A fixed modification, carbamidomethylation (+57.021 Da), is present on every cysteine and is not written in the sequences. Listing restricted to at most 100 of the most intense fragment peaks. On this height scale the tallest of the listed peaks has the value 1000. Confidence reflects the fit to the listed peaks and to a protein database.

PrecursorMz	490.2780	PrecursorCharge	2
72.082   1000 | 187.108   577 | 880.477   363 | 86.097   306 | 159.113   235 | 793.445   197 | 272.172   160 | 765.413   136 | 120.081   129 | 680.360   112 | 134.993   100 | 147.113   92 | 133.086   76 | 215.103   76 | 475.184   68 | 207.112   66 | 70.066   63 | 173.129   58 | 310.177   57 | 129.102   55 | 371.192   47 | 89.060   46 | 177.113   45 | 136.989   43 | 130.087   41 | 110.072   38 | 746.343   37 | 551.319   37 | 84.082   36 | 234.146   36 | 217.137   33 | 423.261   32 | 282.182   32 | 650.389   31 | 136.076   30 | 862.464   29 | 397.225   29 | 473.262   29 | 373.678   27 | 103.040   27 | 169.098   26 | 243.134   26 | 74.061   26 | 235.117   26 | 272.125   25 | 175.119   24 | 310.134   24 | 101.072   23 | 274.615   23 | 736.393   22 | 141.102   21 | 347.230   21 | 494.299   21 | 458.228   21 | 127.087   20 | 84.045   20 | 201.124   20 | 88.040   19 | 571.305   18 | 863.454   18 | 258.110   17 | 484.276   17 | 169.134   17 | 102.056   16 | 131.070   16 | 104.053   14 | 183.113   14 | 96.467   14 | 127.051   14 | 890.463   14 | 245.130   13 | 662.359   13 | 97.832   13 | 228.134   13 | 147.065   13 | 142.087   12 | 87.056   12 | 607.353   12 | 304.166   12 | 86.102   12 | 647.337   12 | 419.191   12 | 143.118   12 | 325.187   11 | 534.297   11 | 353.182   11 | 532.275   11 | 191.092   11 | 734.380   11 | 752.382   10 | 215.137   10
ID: VSLEQLYK
Confidence: 99%
Other possibilities: none found
Modified residues: none
Molecular formula: C45H74N10O14
Monoisotopic mass: 978.5386 Da
Share of listed intensity explained: 66%
Protein match: Serine/threonine-protein phosphatase (WBGene00112650, A0A2A6BKD4)
Protein positions: 1294-1301
Organism: Pristionchus pacificus
Neutral mass: 978.541 Da
Stretches of unproven order: none
What each peak is: 72.082 [immonium V]; 84.045 [immonium E-H2O]; 84.082 [immonium K-NH3]; 86.097 [immonium L/I]; 101.072 [immonium Q]; 102.056 [immonium E]; 129.102 [y1-H2O]; 130.087 [y1-NH3]; 136.076 [immonium Y]; 147.113 [y1]; 159.113 [a2]; 169.098 [b2-H2O]; 173.129 [int(SL-CO)]; 183.113 [int(SL-H2O)]; 187.108 [b2]; 201.124 [int(SL)]; 215.137 [int(LE-CO)]; 243.134 [int(LE)]; 258.110 [int(EQ)]; 282.182 [b3-H2O]; 310.177 [y2]; 353.182 [int(LEQ-H2O)]; 371.192 [int(LEQ)]; 397.225 [y6++]; 423.261 [y3]; 458.228 [int(SLEQ)]; 484.276 [int(LEQL)]; 534.297 [y4-NH3]; 551.319 [y4]; 680.360 [y5]; 793.445 [y6]; 862.464 [y7-H2O]; 863.454 [y7-NH3]; 880.477 [y7]

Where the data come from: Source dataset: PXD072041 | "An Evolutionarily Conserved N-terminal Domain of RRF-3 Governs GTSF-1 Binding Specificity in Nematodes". The study's record names Caenorhabditis briggsae and Pristionchus pacificus. Conditions of this sample: material: whole animals (gravid adults); genotype: wild type; treatment: IgG control (rabbit IgG); time: adult; extract: immunoprecipitation. Digestion was done with trypsin. The spectra come from Q Exactive Plus, and fragmentation was by HCD.